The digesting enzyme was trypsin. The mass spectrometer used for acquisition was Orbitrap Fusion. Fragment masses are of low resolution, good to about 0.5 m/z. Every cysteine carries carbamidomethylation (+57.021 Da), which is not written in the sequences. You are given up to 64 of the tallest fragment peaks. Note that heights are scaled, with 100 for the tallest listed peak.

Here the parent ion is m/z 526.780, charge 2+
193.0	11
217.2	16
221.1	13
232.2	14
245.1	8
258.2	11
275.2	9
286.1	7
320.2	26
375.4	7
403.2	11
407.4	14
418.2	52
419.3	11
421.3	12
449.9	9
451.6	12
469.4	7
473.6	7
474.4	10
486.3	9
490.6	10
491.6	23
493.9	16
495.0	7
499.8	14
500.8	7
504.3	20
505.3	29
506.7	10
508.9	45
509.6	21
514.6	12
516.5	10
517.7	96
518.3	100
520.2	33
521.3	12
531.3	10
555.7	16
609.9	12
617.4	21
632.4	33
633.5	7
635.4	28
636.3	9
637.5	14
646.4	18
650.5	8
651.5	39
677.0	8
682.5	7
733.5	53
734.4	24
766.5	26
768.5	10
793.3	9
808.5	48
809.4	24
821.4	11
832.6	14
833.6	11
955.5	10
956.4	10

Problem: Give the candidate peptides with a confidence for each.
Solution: GYVTTIWGR
Conf.: 99%

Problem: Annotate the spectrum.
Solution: 232.2 [y2+]; 418.2 [y3+]; 531.3 [y4+]; 632.4 [y5+]; 733.5 [y6+]; 832.6 [y7+]; 221.1 [b2+]; 320.2 [b3+]; 421.3 [b4+]; 635.4 [b6+]; 821.4 [b7+]; 403.2 [b4-H2O+]; 504.3 [b5-H2O+]; 617.4 [b6-H2O+]; 517.7 [precursor-H2O++]; 419.3 [y3+ isotope]; 633.5 [y5+ isotope]; 636.3 [b6+ isotope]; 734.4 [y6+ isotope]

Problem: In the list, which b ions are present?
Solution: b2, b3, b4, b6 and b7.